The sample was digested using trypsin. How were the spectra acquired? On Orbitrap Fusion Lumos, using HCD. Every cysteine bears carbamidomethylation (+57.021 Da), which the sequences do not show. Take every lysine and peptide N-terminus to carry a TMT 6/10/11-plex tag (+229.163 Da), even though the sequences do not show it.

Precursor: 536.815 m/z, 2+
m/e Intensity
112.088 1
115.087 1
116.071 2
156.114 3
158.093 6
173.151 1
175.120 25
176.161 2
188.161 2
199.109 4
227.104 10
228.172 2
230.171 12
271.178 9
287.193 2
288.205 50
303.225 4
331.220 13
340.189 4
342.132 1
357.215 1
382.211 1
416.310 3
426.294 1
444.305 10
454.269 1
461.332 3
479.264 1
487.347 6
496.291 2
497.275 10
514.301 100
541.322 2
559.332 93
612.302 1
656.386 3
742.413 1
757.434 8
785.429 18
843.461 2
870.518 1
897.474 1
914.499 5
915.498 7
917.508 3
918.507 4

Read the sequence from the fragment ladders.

The precursor's neutral mass is 1071.615 Da, given m/z 536.815 and charge 2+.

From the C-terminus, the y series, with water plus one proton (19.018) as its origin:
y1 175.120: +156.102 = R
y2 288.205: +113.085 = L/I
y4 514.301: +226.096 = a gap, perhaps E + P
y6 742.413: +228.112 = a gap, perhaps D + L/I, or E + V, or M + P
Subtracting the last y ion from MH+: 330.21 = T with the terminal +229.16

The b ladder begins at 1.007 (a proton) and is read from the N-terminus:
b1 331.220: +330.213 = T with the terminal +229.16
b2 444.305: +113.085 = L/I
b3 559.332: +115.027 = D
b4 656.386: +97.054 = P
b5 785.429: +129.043 = E
Last b ion to whole peptide (MH+, less water): 269.18 = a gap, perhaps L/I + R

matched_peptide = TLDPELR; calculated_mass = 1071.613 Da. The steps do not tell L from I, so the letters chosen there are not shown by the ladders.

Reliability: 99%
Ion assignments: 112.09: immonium R-NH3, 158.09: y1-NH3+, 175.12: y1+, 199.11: int(PE-CO), 227.10: int(PE), 230.17: cleaved tag, 271.18: y2-NH3+, 288.21: y2+, 303.23: a1+, 331.22: b1+, 340.19: int(PEL), 342.13: int(DPE), 416.31: a2+, 426.29: b2-H2O+, 444.31: b2+, 496.29: y4-H2O+, 497.28: y4-NH3+, 514.30: y4+, 541.32: b3-H2O+, 559.33: b3+, 612.30: y5-NH3+, 656.39: b4+, 742.41: y6+, 757.43: a5+, 785.43: b5+